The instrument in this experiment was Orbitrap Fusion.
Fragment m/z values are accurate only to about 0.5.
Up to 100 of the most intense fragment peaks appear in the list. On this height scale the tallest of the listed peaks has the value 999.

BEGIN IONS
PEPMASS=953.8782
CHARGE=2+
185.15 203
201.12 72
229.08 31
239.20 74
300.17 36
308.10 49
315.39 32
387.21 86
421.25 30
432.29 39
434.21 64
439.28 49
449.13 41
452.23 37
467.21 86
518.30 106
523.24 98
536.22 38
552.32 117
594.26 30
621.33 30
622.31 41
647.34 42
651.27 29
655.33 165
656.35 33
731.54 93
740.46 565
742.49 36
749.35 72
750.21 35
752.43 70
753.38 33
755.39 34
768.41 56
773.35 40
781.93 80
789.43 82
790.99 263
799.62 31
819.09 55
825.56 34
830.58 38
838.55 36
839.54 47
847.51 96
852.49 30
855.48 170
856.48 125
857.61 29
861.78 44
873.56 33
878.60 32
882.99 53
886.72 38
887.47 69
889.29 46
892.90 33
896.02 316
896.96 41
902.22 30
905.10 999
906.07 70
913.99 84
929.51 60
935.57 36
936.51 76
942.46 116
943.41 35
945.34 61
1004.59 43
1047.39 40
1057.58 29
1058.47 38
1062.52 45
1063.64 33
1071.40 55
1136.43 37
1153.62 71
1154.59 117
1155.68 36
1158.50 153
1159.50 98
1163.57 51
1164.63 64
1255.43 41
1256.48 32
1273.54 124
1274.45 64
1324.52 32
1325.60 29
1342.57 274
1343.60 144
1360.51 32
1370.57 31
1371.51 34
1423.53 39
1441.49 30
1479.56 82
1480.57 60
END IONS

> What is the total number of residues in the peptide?
Its length is 16 residues.

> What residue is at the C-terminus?
That is arginine (R).

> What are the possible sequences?
* DLTHS(ph)DSESSLHMSDR(+10) - high

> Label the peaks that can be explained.
y1 +R(+10): 185.15
y2 +D: 300.17
y3 +S: 387.21
y4 +M: 518.30
y5 +H: 655.33
y6 +L: 768.41
y7 +S: 855.48
y8 +S: 942.46
y10 +SE: 1158.50
y11 +D: 1273.54
y13(2+) +HS(ph): 789.43
b2 +DL: 229.08
b4 +TH: 467.21
b6 +S(ph)D: 749.35
y12-98: 1342.57
y12-17: 1423.53
y13-98: 1479.56
y13-98(2+): 740.46
y14-98(2+): 790.99
y15-98(2+): 847.51
b5-98: 536.22
b6-98: 651.27
b8-98(2+): 434.21
b11-98: 1154.59
b12-18: 1371.51
a2: 201.12
a4: 439.28
prec-98(2+): 905.10
y5 13C: 656.35
b6 13C: 750.21
y8 13C: 943.41
b11-98 13C: 1155.68
y10 13C: 1159.50
y11 13C: 1274.45
y12-98 13C: 1343.60
y13-98 13C: 1480.57

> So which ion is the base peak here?
The peak at m/z 905.10 is prec-98(2+): the whole peptide after loss of phosphoric acid.

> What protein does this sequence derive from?
Stromal interaction molecule 1 (STIM1, Q13586), residues 515 to 530.

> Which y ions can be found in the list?
y1, y2, y3, y4, y5, y6, y7, y8, y10, y11 and y13.

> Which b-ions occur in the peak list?
b2, b4 and b6.